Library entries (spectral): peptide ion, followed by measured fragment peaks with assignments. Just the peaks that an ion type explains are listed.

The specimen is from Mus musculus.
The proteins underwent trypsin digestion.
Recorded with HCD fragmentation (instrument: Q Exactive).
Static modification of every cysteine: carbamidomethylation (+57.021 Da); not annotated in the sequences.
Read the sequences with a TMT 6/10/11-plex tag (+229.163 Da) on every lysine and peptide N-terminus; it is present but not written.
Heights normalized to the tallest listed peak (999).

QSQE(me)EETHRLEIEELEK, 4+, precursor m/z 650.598
102.056	256	imm E
110.072	139	imm H
215.139	132	int(LE-28)
230.170	920	whole tag
241.082	85	int(EE-18)
243.134	75	int(LE)
244.157	91	y(2)-18^2
259.092	68	int(EE)
330.234	56	a(1)
358.229	224	b(1)
376.276	999	y(1)
427.251	62	b(2)-18
445.261	141	b(2)
487.308	227	y(2)-18
505.319	945	y(2)
537.604	95	b(11)^3
537.939	127	b(11)^3+i
545.325	64	a(3)
573.320	411	b(3)
618.403	490	y(3)
684.839	104	b(9)^2
716.378	131	b(4)
729.434	52	y(4)-18
747.444	94	y(4)
797.392	53	b(11)-17^2
805.903	370	b(11)^2
845.420	116	b(5)
862.447	72	b(12)^2
926.967	120	b(13)^2
974.466	66	b(6)
991.490	89	b(14)^2
Chance of being right: 85%